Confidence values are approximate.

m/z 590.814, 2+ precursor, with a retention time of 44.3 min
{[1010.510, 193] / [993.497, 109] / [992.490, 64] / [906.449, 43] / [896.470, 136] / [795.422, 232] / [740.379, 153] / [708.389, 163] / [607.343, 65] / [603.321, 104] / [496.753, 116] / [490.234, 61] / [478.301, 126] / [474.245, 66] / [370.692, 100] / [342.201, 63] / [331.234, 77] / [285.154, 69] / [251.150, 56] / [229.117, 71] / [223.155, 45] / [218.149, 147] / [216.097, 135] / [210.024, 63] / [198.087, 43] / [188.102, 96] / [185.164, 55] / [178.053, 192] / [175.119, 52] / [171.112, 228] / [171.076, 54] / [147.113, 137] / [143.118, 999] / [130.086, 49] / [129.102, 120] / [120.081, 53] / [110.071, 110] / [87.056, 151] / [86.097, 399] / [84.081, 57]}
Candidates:
- GINTSTEFLAK | near certain, 99%
Modifications: none
Chemical formula: C52H85N13O18
Explained intensity: 72%
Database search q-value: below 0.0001
Protein's organism: Amycolatopsis mediterranei
Precursor neutral mass: 1179.613 Da
Residues whose order the peaks leave open: G1-I2
Peak labels:
84.081: Imm-K-NH3
86.097: Imm-L/I
87.056: Imm-N
120.081: Imm-F
129.102: y1-H2O+
130.086: y1-NH3+
143.118: a2+
147.113: y1+
171.112: b2+
188.102: int(NT-CO)
198.087: int(NT-H2O)
216.097: int(NT)
218.149: y2+
285.154: b3+
331.234: y3+
478.301: y4+
496.753: y9-H2O++
607.343: y5+
708.389: y6+
795.422: y7+
896.470: y8+
1010.510: y9+

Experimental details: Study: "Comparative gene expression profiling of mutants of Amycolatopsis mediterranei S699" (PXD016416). The origin of the sample is Amycolatopsis mediterranei S699. The sample: material: cells. The protease used was trypsin. MS used: Q Exactive.